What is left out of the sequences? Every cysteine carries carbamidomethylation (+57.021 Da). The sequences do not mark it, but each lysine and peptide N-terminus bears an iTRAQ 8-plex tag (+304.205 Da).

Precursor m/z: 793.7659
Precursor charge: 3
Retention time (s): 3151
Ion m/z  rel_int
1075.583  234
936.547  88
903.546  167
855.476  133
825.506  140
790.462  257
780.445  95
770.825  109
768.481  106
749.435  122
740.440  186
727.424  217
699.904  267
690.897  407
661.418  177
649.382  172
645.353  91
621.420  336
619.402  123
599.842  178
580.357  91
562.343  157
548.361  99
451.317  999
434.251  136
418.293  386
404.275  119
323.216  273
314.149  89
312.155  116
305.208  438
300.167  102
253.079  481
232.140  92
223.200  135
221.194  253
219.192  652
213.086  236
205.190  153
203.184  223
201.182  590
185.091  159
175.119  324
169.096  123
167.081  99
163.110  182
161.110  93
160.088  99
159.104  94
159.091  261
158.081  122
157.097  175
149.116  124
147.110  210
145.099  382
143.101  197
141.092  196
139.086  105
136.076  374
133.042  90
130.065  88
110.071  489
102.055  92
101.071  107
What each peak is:
ion	m/z
immonium Q	101.07
immonium E	102.06
tag ion	305.21
b1	418.29
y1	451.32
b3	562.34
y3	621.42
b4	661.42
y4	768.48
b5	790.46
y5	825.51
b6	903.55
y6-NH3	936.55
b8	1075.58
Best match: ISGVEIGDFGM(ox)QGFGLK
Confidence in the match: 99%
Modified residues: oxidation on M11; Matched intensity: 27%; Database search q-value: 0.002; Precursor neutral mass: 2378.276 Da; Order not fixed by the main ion series: S2-G3, G7-D8, F9-Q12, G15-L16

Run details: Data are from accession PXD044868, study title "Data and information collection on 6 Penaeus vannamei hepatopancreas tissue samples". Sample species: Penaeus vannamei. Recorded for this sample: material: hepatopancreas; treatment: white spot syndrome virus infection; time: 12 h post infection. Proteolytic enzyme: trypsin. The data come from Q Exactive HF.